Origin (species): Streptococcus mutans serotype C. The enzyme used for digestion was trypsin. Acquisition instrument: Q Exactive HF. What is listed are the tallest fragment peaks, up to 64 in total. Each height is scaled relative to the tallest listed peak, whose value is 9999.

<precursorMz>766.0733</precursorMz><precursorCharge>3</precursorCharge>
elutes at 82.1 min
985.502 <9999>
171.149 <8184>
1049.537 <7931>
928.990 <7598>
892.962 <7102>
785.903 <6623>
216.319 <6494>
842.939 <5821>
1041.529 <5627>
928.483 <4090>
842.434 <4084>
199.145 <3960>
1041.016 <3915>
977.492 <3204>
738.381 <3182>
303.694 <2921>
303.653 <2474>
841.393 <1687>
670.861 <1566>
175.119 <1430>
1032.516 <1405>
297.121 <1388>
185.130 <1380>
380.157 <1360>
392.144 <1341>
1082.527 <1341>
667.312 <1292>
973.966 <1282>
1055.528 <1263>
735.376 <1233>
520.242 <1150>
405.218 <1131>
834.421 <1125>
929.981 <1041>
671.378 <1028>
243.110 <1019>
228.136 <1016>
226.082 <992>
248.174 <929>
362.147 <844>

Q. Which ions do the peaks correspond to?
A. 171.15 is a2+, 175.12 is y1+, 199.15 is b2+, 228.14 is internal VQ, 243.11 is internal QN, 670.86 is y10++, 735.38 is y11++, 785.90 is y12++, 841.39 is y6-NH3+, 842.43 is y13++, 842.94 is y13++ M+1, 892.96 is y14++, 928.48 is y15++, 928.99 is y15++ M+1, 985.50 is y16++, 1041.02 is y17-NH3++, 1049.54 is y17++, 1082.53 is y8-NH3+

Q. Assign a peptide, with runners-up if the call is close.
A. VVQNATLTEQLLQYSNRYR
Confidence: 0.99

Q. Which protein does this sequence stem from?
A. Septation ring formation regulator EzrA (ezrA, Q8DTQ3), residues 498 to 516.

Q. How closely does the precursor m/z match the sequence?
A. We calculate m/z 766.0730, so the error is +0.4 ppm.

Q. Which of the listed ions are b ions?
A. b2.